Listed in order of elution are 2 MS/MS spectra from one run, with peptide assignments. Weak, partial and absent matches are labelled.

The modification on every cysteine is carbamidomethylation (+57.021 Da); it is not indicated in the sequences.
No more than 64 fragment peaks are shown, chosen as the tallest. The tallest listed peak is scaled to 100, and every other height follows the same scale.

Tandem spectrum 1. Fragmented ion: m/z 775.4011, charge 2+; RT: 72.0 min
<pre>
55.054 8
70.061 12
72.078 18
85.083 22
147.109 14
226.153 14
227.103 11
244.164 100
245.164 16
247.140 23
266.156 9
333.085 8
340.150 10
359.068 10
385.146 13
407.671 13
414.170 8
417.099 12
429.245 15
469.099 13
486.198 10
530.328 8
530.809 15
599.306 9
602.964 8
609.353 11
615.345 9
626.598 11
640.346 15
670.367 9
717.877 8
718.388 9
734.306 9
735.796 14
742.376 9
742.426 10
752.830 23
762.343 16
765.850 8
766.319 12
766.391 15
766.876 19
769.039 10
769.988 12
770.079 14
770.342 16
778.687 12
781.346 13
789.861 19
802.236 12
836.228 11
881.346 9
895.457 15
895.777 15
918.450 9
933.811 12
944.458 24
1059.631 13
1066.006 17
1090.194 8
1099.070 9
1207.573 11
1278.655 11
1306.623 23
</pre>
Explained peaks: -
ID: none found

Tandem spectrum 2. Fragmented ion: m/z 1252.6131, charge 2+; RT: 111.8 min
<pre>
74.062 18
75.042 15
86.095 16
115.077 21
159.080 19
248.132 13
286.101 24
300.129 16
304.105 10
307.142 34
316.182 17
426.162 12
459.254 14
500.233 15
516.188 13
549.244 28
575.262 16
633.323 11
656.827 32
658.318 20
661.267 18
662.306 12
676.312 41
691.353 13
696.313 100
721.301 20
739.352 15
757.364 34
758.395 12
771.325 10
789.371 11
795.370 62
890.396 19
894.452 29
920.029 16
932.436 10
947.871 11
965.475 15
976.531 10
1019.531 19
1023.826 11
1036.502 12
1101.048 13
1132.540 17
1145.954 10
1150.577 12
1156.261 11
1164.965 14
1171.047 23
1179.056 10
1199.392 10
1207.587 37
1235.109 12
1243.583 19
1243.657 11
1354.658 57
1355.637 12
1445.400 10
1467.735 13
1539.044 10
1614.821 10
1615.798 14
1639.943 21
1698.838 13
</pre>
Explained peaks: -
ID: unidentified

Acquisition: The origin of the sample is Morus alba. Recorded for this sample: material: suspension culture cells; extract: total protein, phenol extraction, tryptic digest; treatment: control (unelicited); time: 24 h. Proteins were digested with trypsin. Instrument = 6550 iFunnel Q-TOF LC/MS; fragmentation = CID.